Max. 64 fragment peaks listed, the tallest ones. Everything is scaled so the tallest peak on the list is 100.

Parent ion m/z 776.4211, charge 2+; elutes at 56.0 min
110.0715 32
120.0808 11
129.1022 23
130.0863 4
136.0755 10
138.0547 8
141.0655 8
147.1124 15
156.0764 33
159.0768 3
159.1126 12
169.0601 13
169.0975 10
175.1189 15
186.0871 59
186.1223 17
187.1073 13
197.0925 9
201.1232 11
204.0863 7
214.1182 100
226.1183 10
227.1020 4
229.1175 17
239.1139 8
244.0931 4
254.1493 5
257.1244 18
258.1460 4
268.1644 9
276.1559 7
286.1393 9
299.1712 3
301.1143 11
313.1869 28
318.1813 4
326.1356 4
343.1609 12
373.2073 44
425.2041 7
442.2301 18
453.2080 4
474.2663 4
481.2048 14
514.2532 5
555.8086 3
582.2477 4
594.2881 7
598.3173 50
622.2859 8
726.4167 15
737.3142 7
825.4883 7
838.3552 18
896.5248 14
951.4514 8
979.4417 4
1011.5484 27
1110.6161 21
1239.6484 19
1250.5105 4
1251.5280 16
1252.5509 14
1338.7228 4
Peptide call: VNVEVDAVKPQPEK
Confidence in the match: 99%
Mass error: -1.8 ppm
Cleavages seen: 11 of 13
Order taken from the database: V1-N2, P10-Q11
Assignments: 214.12 = b2; 598.32 = y5; 373.21 = y3; 313.19 = b3; 1011.55 = y9; 129.10 = y1-H2O; 1110.62 = y10; 1239.65 = y11; 442.23 = b4; 186.12 = a2; 229.12 = int. VE; 147.11 = y1; 726.42 = y6; 896.52 = y8; 343.16 = int. NVE; 201.12 = int. VE-CO; 226.12 = int. PQ; 197.09 = b2-NH3; 286.14 = int. VDA; 825.49 = y7; 425.20 = b4-NH3; 276.16 = y2; 130.09 = y1-NH3; 227.10 = int. PE; 258.15 = y2-H2O; 1338.72 = y12; 555.81 = y10²⁺

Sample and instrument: Material from Danio rerio was analysed. Conditions of this sample: material: whole larvae; time: 6 days post fertilization. The proteins had been digested by trypsin. MS instrument: Q Exactive.